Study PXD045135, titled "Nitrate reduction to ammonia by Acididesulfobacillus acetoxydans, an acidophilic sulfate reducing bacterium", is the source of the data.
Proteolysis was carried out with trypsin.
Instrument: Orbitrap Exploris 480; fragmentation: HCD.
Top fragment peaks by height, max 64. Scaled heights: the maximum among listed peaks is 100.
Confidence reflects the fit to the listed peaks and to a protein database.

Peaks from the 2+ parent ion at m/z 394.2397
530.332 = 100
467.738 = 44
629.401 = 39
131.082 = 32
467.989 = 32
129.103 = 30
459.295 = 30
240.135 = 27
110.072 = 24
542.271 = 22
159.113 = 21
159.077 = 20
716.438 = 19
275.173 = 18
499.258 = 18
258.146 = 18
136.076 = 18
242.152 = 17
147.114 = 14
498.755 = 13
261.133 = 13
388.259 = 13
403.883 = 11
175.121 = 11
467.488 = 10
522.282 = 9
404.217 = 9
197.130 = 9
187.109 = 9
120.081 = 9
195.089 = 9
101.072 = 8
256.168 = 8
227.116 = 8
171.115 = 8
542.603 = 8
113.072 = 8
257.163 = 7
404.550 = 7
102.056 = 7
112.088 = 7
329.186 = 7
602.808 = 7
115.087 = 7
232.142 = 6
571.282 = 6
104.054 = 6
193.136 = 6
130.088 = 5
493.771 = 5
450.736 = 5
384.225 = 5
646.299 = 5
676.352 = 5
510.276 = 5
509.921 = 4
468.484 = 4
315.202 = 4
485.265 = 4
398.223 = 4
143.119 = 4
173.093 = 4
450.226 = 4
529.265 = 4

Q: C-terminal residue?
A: Lysine, written K.

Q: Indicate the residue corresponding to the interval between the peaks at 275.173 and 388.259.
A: Delta = 113.086; match: leucine or isoleucine (L/I) (residue mass 113.084).

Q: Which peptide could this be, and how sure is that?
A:
* ASVAALQK [almost certain, 99%]

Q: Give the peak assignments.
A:
147.114 → y1
275.173 → y2
388.259 → y3
459.295 → y4
530.332 → y5
629.401 → y6
315.202 → y6++
716.438 → y7
159.077 → b2
258.146 → b3
329.186 → b4
129.103 → y1-H2O
130.088 → y1-NH3
257.163 → y2-H2O
240.135 → b3-H2O
131.082 → a2
143.119 → VA-CO internal
159.113 → SV-CO internal
171.115 → VA internal
187.109 → SV internal
242.152 → LQ internal
256.168 → AAL internal
384.225 → AALQ internal
101.072 → Q immonium

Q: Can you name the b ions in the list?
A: b2, b3 and b4.

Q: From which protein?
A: Uncharacterized protein (DEACI_1577, A0A8S0WN10), residues 61 to 68.